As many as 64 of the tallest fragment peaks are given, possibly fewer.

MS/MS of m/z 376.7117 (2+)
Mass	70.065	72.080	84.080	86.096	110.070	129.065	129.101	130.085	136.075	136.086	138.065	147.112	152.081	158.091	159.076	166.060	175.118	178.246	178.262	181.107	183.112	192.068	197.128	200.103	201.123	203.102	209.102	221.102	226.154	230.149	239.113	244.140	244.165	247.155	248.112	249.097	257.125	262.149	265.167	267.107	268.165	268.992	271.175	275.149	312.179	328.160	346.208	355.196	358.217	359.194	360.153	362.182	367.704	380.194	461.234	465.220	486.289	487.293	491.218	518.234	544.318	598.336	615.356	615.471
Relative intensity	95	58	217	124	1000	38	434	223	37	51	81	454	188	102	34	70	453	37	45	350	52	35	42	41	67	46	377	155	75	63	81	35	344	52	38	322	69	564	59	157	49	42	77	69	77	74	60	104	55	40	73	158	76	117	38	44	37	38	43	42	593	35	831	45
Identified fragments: 86.096 = imm(L/I); 110.070 = imm(H); 129.065 = AG internal; 158.091 = y1-NH3; 175.118 = y1; 181.107 = a2; 200.103 = AQ internal; 209.102 = b2; 248.112 = b3-H2O; 257.125 = GAQ internal; 271.175 = y2-NH3; 328.160 = AGAQ internal; 367.704 = parent-H2O²⁺; 465.220 = b5; 487.293 = y4; 544.318 = y5; 598.336 = y6-NH3; 615.356 = y6
Ranked matches:
#1 HAGAQLR, 99%
Share of listed intensity explained: 46%
Backbone bonds with an ion: 5 of 6

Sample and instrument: Experimental condition: organism: Saccharomyces cerevisiae. Cleavage enzyme: trypsin. The fragments were produced by HCD.